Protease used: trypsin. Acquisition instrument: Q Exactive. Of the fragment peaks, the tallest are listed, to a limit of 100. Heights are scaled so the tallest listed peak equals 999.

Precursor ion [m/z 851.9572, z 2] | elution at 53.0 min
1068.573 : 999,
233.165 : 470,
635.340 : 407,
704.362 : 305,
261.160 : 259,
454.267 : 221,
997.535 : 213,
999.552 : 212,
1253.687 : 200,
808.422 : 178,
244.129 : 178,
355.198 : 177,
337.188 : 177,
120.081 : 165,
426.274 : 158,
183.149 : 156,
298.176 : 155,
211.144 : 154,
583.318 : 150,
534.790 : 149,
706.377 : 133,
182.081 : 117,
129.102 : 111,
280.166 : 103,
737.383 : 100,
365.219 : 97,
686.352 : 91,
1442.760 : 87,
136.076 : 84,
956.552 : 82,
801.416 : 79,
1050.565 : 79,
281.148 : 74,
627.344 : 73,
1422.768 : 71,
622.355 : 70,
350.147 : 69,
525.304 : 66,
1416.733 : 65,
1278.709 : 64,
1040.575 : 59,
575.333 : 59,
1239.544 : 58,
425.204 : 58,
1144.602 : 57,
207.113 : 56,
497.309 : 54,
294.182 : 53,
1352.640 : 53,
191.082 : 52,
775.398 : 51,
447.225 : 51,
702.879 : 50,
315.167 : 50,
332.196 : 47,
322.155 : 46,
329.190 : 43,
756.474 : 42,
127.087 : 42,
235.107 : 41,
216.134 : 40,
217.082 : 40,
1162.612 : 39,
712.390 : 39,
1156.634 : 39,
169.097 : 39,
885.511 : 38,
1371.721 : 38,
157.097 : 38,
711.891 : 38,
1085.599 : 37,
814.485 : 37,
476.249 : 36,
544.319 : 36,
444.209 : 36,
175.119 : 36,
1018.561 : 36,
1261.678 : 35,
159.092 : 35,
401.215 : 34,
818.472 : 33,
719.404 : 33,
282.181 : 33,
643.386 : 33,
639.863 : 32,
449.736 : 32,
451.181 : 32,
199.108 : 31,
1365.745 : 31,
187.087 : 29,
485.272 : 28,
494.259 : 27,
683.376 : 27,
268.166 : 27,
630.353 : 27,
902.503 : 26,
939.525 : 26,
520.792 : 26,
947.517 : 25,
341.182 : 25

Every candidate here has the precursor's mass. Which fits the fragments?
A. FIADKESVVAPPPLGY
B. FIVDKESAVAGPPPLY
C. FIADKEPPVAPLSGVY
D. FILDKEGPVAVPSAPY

(C)

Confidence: secure, 99%
Annotated peaks:
120.081	imm(F)
129.102	internal-GV-CO
136.076	imm(Y)
157.097	internal-GV
169.097	internal-AP
182.081	y1
183.149	internal-PL-CO
211.144	internal-PL
216.134	internal-DK-CO
233.165	a2
244.129	internal-DK
261.160	b2
268.166	internal-PVA
280.166	internal-PLS-H2O
281.148	y2
282.181	internal-APL
294.182	internal-PPV
298.176	internal-PLS
315.167	internal-ADK
332.196	b3
337.188	internal-KEP-H2O
355.198	internal-KEP
365.219	internal-PPVA
425.204	y4
444.209	internal-ADKE
447.225	b4
449.736	b8++
454.267	internal-PLSGV
534.790	b10++
583.318	b11++
635.340	y6
639.863	b12++
683.376	b13++
702.879	b14-H2O++
704.362	b6
706.377	y7
711.891	b14++
712.390	b14++ iso1
801.416	b7
902.503	y9
997.535	b9
999.552	y10
1040.575	a10
1050.565	b10-H2O
1068.573	b10
1261.678	b12-NH3
1278.709	b12
1365.745	b13
1371.721	y13
1422.768	b14
1442.760	y14
Probably mixed in: VWDSTDALALTTVPGR (2+), giving y1 175.119, y3 329.190, y6 630.353, y8 814.485, y14 1416.733